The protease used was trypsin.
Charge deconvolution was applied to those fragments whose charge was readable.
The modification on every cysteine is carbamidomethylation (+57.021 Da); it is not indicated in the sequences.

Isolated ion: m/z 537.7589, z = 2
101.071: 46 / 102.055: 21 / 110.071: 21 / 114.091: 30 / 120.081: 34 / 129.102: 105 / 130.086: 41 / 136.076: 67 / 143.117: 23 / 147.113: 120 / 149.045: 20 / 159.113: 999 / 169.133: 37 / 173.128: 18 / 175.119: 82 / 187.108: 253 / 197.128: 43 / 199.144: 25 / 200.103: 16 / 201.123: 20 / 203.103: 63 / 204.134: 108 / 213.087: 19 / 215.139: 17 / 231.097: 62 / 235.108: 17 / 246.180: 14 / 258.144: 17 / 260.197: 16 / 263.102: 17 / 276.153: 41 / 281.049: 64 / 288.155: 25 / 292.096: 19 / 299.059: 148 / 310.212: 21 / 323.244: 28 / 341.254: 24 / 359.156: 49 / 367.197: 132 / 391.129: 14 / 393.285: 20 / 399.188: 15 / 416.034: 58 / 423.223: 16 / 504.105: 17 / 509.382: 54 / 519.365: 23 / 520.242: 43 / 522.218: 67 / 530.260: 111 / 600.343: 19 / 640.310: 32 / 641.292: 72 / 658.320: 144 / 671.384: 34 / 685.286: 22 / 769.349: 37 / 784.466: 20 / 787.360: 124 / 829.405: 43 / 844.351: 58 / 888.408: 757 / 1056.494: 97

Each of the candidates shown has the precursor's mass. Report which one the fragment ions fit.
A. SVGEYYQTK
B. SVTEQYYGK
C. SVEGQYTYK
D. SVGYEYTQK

Option B, SVTEQYYGK. How many b and y ions match? 3 for A, 9 for B, 3 for C and 3 for D.

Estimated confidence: firm, 99%
Fragment matches: [(101.071, "imm Q"), (102.055, "imm E"), (129.102, "y1-H2O"), (130.086, "y1-NH3"), (136.076, "imm Y"), (147.113, "y1"), (159.113, "a2"), (173.128, "int VT-CO"), (187.108, "b2"), (201.123, "int VT"), (203.103, "int TE-CO"), (204.134, "y2"), (213.087, "int TE-H2O"), (231.097, "int TE"), (288.155, "b3"), (359.156, "int TEQ"), (367.197, "y3"), (399.188, "b4-H2O"), (522.218, "int TEQY"), (530.260, "y4"), (641.292, "y5-NH3"), (658.320, "y5"), (769.349, "y6-H2O"), (787.360, "y6"), (888.408, "y7")]